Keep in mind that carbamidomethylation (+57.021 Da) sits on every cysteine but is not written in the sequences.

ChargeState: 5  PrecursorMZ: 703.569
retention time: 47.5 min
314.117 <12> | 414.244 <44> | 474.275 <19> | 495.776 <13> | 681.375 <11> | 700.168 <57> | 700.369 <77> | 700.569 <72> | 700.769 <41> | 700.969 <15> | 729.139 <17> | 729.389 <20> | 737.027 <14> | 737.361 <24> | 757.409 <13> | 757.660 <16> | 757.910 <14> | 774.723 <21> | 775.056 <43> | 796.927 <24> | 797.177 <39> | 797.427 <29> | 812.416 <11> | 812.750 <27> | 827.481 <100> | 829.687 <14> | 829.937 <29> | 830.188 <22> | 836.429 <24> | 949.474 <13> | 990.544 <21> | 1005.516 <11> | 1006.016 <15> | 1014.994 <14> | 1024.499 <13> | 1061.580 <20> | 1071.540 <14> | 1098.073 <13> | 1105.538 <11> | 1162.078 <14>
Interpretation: QAMGTIGYNQRNRIDTLMYLLAYPQKPMVK
ID confidence: 0.60
Other possibilities: none close
Ions assigned: 314.117 -> b3-NH3 | 414.244 -> y7++ | 474.275 -> y4 | 495.776 -> y8++ | 681.375 -> PQKPMV internal | 700.168 -> p-NH3^5 | 700.369 -> p-NH3^5 isotope | 700.569 -> p-NH3^5 2nd isotope | 700.769 -> p-NH3^5 3rd isotope | 737.361 -> b13-NH3++ | 827.481 -> y7 | 990.544 -> y8 | 1061.580 -> y9 | 1105.538 -> b19-NH3++ | 1162.078 -> b20-NH3++

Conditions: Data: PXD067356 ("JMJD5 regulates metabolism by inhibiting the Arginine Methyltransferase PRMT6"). The study covers Homo sapiens and Mus musculus. PAC digest on HILIC beads (KingFisher) with trypsin; nanoLC on 25 cm Aurora C18 column, 70 min gradient; Orbitrap Fusion Lumos, DIA mode (45 windows). Cleaved with trypsin. Run on Orbitrap Fusion Lumos, fragmented with HCD.